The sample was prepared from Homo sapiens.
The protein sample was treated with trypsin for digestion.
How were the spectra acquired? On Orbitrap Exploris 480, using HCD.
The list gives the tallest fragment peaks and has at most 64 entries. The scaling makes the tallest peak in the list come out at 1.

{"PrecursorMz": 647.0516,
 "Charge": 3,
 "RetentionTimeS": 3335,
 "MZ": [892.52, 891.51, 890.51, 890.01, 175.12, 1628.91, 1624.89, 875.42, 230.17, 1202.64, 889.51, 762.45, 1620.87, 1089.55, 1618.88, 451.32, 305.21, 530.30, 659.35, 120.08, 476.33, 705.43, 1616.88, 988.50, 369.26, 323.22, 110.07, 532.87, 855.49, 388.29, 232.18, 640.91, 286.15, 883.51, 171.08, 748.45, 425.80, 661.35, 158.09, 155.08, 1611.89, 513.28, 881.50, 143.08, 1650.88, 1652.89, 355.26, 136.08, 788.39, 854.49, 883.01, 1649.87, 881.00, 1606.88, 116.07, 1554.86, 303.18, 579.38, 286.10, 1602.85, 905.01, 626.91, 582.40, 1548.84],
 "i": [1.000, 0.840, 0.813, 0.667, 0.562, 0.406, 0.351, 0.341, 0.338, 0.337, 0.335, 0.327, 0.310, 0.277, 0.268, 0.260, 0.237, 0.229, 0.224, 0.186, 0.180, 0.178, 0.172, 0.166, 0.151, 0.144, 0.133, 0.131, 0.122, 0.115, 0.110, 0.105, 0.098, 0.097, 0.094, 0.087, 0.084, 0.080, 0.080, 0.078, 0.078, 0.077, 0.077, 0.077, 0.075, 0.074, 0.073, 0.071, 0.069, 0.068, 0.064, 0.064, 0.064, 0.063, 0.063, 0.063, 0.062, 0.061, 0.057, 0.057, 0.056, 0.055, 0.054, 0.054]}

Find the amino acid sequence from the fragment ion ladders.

In neutral form, the 3+ precursor at m/z 647.0516 has a mass of 1938.133 Da.

Reading from the C-terminal end, the y series starts at water plus a proton (19.018):
y1 175.12: +156.10 = R
y2 303.18: +128.06 = Q
y4 530.30: +227.12 = possibly A + R, or L/I + N, or Q + V (order not shown)
y5 659.35: +129.05 = tentatively E
y6 788.39: +129.04 = E
y7 875.42: +87.03 = S
y8 988.50: +113.08 = L/I
y9 1089.55: +101.05 = T
y10 1202.64: +113.09 = L/I
From the last y ion up to MH+: 736.50 = K(+304.21) with the terminal +304.21

The steps fix [TMTpro]-K[TMTpro]LTLSE[129.05][227.12]QR, where a mass stands for residues that they leave open. Read L as L or I.

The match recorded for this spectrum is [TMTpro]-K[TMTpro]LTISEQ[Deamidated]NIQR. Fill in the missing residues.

Gap 129.05 -> Q[Deamidated] (129.043)
Gap 227.12 -> NI (227.127)
Calculated mass 1938.140 Da; observed 1938.133 Da.

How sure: confident, 99%
Annotated peaks:
175.12  y1
875.42  y7
1202.64  y10
762.45  b8(2+)
1089.55  y9
305.21  whole tag
530.30  y4
659.35  y5
476.33  b3(2+)
705.43  b7(2+)
988.50  y8
369.26  b1(2+)
532.87  b4(2+)
640.91  b6(2+)
286.15  y2-NH3
425.80  b2(2+)
158.09  y1-NH3
513.28  y4-NH3
788.39  y6
303.18  y2